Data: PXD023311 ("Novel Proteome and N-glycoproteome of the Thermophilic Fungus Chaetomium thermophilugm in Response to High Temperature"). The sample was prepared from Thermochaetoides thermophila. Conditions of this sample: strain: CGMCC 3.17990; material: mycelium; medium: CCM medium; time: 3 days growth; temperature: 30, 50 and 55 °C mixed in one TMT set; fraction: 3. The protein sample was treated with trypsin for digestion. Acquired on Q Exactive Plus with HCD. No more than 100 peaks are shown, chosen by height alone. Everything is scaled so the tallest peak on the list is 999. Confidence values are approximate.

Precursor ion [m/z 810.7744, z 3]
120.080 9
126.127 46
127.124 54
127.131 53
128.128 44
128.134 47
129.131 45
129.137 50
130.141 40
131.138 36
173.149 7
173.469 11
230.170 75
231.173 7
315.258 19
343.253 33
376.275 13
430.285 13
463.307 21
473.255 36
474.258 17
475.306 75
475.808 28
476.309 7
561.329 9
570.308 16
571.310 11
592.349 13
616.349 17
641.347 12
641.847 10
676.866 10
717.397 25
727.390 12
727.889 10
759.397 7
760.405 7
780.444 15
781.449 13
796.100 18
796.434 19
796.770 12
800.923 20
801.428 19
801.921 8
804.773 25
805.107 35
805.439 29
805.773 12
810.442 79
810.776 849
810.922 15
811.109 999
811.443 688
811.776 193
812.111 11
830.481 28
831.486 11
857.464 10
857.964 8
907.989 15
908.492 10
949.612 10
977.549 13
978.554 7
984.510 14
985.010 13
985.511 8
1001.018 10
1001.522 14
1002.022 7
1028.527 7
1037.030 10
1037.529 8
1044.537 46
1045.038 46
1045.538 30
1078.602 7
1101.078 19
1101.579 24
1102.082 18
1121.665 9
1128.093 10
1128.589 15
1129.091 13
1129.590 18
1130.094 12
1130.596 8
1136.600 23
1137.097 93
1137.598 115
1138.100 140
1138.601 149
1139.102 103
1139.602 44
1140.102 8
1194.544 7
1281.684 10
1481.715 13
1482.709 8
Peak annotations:
811.109 → parent^3 13C
810.776 → parent^3
811.443 → parent^3 13C2
811.776 → parent^3 13C3
230.170 → tag ion
475.306 → y4^2
127.124 → reporter
127.131 → reporter
129.137 → reporter
128.134 → reporter
126.127 → reporter
1045.038 → y15^2 13C
1044.537 → y15^2
129.131 → reporter
128.128 → reporter
130.141 → reporter
131.138 → reporter
805.107 → parent-18^3 13C
343.253 → b1
1045.538 → y15^2 13C2
805.439 → parent-18^3 13C2
830.481 → b6
475.808 → y4^2 13C
804.773 → parent-18^3
717.397 → b5
463.307 → y2
800.923 → y10^2
801.428 → y10^2 13C
315.258 → a1
616.349 → b4
907.989 → y12^2
1001.522 → y14^2 13C
984.510 → b14^2
985.010 → b14^2 13C
376.275 → y1
592.349 → y3
430.285 → b2
977.549 → b7
1481.715 → b12
641.347 → y7^2
805.773 → parent-18^3 13C3
727.390 → y9^2
831.486 → b6 13C
1001.018 → y14^2
949.612 → y4
676.866 → y8^2
1281.684 → y7
908.492 → y12^2 13C
641.847 → y7^2 13C
857.464 → y11^2
727.889 → y9^2 13C
120.080 → immonium F
561.329 → y6^2
1121.665 → y6
857.964 → y11^2 13C
1482.709 → b12 13C
985.511 → b14^2 13C2
476.309 → y4^2 13C2
1078.602 → b8
231.173 → tag ion 13C
1002.022 → y14^2 13C2
978.554 → b7 13C
Candidate: (+229.16)-ISGETIFTAC(+57.02)GDK(+229.16)ESK(+229.16) (confidence 0.99)
Molecular formula: C97[13C]12H179N22[15N]3O34S
Precursor mass error: -2.8 ppm
Cleavages seen: 13 of 15
From protein: Clathrin heavy chain (CTHT_0072960, G0SHQ1)
Residues: 302-317
Precursor neutral mass: 2429.301 Da